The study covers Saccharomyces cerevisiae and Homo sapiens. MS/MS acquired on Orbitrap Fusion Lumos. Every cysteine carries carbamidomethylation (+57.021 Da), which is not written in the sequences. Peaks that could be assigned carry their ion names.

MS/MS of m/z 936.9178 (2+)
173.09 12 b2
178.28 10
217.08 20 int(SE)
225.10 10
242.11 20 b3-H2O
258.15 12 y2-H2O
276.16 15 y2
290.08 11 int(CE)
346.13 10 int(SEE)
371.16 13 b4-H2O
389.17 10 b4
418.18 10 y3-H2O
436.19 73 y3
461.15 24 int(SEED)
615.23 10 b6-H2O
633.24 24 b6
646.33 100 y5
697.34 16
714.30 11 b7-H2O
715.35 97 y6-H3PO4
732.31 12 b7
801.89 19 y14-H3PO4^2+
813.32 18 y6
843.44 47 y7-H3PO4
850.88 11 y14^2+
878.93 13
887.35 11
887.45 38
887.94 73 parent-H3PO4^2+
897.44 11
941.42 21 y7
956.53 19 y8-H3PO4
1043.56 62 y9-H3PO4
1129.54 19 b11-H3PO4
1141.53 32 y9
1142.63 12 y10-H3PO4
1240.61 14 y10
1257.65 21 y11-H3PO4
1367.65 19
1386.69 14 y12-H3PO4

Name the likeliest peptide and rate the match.
ATSEEDVSIKS(ph)PICEK, confident, 99%

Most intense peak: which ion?
m/z 646.33 corresponds to y5, i.e. the last 5 residues (PICEK), charge 1+.

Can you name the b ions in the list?
b2, b4, b6 and b7.

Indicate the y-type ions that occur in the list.
y2, y3, y5, y6, y7, y9, y10 and y14.

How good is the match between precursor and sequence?
Calculated m/z: 936.9185; error: -0.7 ppm.